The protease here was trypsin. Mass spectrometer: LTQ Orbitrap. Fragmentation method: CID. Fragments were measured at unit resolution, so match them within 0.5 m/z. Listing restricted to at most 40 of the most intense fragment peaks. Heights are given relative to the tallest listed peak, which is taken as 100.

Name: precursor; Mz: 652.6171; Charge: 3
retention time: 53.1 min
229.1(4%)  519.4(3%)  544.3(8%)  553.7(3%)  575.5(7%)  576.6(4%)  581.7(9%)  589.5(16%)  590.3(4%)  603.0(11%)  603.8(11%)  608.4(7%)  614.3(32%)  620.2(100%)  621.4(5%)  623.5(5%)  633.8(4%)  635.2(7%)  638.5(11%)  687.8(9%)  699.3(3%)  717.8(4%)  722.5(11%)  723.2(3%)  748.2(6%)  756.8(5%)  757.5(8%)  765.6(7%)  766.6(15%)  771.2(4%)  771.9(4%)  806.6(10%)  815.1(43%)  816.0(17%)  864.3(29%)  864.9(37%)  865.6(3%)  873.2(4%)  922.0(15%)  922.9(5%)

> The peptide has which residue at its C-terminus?
It is lysine (K).

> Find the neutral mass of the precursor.
In daltons, 1954.829, from (m/z − 1.00728) × 3.

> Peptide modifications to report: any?
Reportable modification: yes; phosphorylation on S5 and phosphorylation on S8.

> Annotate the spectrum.
603.0 y9^2, 638.5 y10^2 +A, 687.8 y11^2 +V, 815.1 y13^2 +SS(ph), 864.3 y14^2 +V, 922.0 y15^2 +D, 229.1 b2 +LD, 553.7 y9-H3PO4^2, 589.5 y10-H3PO4^2, 722.5 y12-H3PO4^2, 620.2 prec-H3PO4^3

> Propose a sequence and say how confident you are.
{"LDVSS(ph)VAS(ph)DTERFELK": "very likely, 85%", "LDVS(ph)SVAS(ph)DTERFELK": "long shot, 10%", "LDVSS(ph)VASDT(ph)ERFELK": "long shot, 5%"}

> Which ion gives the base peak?
The identity of the m/z 620.2 peak is prec-H3PO4^3: the whole peptide after loss of phosphoric acid.